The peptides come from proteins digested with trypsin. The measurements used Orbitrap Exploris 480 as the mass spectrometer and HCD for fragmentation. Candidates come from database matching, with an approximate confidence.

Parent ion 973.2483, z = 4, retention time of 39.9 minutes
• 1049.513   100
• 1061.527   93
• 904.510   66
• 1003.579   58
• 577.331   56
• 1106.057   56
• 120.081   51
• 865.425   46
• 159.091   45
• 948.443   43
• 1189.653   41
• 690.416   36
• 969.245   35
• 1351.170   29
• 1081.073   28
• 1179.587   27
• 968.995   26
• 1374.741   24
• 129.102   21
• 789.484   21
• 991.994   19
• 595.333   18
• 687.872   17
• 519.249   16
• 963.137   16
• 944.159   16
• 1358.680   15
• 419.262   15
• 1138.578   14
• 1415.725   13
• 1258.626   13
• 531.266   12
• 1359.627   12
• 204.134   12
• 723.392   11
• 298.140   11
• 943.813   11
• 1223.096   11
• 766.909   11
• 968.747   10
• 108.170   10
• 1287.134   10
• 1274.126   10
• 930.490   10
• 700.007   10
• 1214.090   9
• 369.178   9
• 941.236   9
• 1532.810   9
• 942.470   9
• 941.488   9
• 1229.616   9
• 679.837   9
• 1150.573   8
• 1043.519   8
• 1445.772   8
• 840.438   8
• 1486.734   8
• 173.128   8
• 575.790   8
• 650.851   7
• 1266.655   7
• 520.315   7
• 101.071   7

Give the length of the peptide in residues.
Length: 37 residues.

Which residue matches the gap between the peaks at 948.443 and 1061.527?
Taking the difference yields 113.084, in agreement with leucine or isoleucine (L/I), residue mass 113.084.

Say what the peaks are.
204.134: y2, 419.262: y4, 520.315: y5, 577.331: y6, 690.416: y7, 789.484: y8, 904.510: y9, 1003.579: y10, 1189.653: y11, 595.333: y11²⁺, 1374.741: y13, 687.872: y13²⁺, 1445.772: y14, 723.392: y14²⁺, 1532.810: y15, 766.909: y15²⁺, 840.438: y16²⁺, 1081.073: y21²⁺, 1138.578: y22²⁺, 1266.655: y25²⁺, 943.813: y28³⁺, 948.443: b8, 1061.527: b9, 531.266: b9²⁺, 1229.616: b11, 679.837: b12²⁺, 1486.734: b14, 865.425: b16²⁺, 942.470: b18²⁺, 991.994: b19²⁺, 1049.513: b20²⁺, 700.007: b20³⁺, 1106.057: b21²⁺, 1179.587: b22²⁺, 1223.096: b23²⁺, 1258.626: b24²⁺, 1287.134: b25²⁺, 1351.170: b26²⁺, 963.137: b27³⁺, 129.102: y1-H2O, 650.851: y12-NH3²⁺, 1043.519: b9-H2O, 1214.090: b23-H2O²⁺, 968.747: parent-H2O⁴⁺, 968.995: parent-NH3⁴⁺, 298.140: PAE internal, 369.178: DPGV internal, 101.071: imm. Q, 120.081: imm. F, 159.091: imm. W, 969.245: parent-NH3⁴⁺+i

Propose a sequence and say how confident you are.
1) EFRVEASELPAEGAKDPGVDLFSAGQWVDVIGTSKGK - secure

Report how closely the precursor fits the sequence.
Taking 973.2456 as the calculated m/z, the error equals +2.7 ppm.

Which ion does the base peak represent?
m/z 1049.513 is labelled b20²⁺, which refers to the first 20 residues (EFRVEASELPAEGAKDPGVD), charge 2+.